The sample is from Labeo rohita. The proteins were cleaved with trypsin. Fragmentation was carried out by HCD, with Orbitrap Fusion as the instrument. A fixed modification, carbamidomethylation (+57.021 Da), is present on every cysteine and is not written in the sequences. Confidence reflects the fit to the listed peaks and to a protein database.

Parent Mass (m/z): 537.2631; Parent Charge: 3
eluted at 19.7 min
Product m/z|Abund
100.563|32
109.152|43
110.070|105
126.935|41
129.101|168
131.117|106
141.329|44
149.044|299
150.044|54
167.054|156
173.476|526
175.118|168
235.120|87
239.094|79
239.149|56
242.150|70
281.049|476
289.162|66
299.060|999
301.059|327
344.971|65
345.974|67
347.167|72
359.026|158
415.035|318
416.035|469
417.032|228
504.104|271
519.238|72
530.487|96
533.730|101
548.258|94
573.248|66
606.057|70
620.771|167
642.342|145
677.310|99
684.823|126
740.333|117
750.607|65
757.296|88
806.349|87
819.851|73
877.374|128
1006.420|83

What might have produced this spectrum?
LQKPHEAEECVNR, high, 99%

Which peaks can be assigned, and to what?
175.12 = y1; 289.16 = y2; 548.26 = y4; 677.31 = y5; 806.35 = y6; 877.37 = y7; 1006.42 = y8; 620.77 = y10^2+; 684.82 = y11^2+; 242.15 = b2; 740.33 = y12-NH3^2+; 110.07 = imm. H

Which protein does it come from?
Calmodulin (ROHU_025916, A0A498MFQ8), residues 156 to 168; the same sequence is also encoded elsewhere (other genes: 1).

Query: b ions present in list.
b2.

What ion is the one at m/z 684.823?
m/z 684.823, ion y11^2+, the last 11 residues (KPHEAEECVNR), charge 2+.

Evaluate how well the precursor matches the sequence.
Calculated m/z 537.2632 implies an error of -0.2 ppm.